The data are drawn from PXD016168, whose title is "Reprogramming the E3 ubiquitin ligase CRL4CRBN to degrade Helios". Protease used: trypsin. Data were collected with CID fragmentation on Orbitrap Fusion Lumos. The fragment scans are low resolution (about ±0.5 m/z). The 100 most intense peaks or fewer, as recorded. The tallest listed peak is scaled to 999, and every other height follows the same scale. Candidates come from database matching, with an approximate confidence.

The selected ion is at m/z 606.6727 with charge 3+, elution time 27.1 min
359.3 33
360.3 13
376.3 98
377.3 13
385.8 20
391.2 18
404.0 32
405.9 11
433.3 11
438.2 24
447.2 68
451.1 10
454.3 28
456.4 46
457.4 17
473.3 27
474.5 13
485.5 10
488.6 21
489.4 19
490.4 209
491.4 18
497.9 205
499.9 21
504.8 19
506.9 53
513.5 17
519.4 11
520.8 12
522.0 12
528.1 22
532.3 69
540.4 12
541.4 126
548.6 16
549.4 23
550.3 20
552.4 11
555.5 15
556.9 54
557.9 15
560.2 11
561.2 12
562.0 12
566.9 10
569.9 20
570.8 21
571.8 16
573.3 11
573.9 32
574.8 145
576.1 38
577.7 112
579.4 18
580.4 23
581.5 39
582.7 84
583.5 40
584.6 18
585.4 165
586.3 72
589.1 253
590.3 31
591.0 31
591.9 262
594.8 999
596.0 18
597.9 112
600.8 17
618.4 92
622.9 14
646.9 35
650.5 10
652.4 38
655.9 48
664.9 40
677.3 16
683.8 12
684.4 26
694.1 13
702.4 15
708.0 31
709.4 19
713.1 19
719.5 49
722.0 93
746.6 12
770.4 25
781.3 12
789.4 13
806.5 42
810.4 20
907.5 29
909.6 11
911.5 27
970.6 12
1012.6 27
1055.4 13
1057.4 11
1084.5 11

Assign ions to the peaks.
376.3 → y1 +K(tmt)
490.4 → y2 +N
618.4 → y3 +Q
719.5 → y4 +T
806.5 → y5 +S
907.5 → y6 +T
454.3 → y6++
652.4 → b4
810.4 → b6 +GT
911.5 → b7 +T
1012.6 → b8 +T
506.9 → b8++
664.9 → b11++ +STQ
722.0 → b12++ +N
473.3 → y2-NH3
574.8 → y9-H2O++
497.9 → b8-H2O++
541.4 → b9-H2O++
591.9 → b10-H2O++
655.9 → b11-H2O++
377.3 → y1 isotope
491.4 → y2 isotope

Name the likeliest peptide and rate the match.
(tmt)-EPPVGTTTSTQNK(tmt)
ID confidence: 99%
Could also be: n/a

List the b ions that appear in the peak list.
b4, b6, b7, b8, b11 and b12.

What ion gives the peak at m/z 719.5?
The signal at m/z 719.5 corresponds to y4, namely the last 4 residues (TQNK), charge 1+.

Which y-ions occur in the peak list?
y1, y2, y3, y4, y5 and y6.

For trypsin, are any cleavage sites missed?
There are none.